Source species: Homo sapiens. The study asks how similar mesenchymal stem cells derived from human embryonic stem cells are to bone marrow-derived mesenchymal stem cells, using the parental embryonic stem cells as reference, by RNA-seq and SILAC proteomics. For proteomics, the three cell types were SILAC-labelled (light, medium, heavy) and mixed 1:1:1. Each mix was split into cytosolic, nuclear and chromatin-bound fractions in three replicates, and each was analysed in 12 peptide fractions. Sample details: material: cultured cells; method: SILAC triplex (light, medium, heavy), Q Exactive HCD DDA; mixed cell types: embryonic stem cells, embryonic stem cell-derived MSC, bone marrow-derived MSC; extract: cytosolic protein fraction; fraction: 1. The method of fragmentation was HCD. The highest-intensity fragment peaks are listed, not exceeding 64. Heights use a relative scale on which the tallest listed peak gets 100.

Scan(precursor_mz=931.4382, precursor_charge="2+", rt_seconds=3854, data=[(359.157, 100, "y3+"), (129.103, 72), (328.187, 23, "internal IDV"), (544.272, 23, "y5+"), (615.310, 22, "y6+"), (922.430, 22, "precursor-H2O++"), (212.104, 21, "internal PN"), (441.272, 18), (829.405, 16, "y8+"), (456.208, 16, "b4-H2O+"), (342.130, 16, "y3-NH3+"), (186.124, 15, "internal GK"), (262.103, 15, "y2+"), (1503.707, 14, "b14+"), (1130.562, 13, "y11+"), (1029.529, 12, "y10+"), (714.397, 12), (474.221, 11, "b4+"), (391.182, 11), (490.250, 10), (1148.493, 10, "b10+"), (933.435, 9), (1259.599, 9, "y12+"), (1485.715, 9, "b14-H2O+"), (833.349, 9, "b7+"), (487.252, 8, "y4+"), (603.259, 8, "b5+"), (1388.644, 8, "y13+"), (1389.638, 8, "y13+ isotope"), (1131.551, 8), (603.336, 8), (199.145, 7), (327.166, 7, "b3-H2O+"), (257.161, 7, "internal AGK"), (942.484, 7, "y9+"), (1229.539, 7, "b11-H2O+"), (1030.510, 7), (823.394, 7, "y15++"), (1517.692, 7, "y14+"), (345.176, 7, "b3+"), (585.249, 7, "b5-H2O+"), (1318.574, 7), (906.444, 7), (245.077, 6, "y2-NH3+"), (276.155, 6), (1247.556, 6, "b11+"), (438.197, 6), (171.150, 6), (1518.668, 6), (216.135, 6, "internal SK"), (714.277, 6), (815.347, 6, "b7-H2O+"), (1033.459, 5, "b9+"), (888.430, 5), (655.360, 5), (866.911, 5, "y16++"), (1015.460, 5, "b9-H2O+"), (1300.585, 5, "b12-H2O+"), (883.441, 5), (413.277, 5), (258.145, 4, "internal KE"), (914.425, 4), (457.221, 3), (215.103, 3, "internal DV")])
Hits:
  ESKEEETSIDVAGKPNE (confidence 99%)
Elemental formula: C76H124N20O34
Theoretical neutral mass: 1860.8589 Da
Intensity explained: 69%
Protein match: Monocarboxylate transporter 1 (SLC16A1, P53985)
Location: 460-476
Organism: Homo sapiens
Observed mass: 1860.862 Da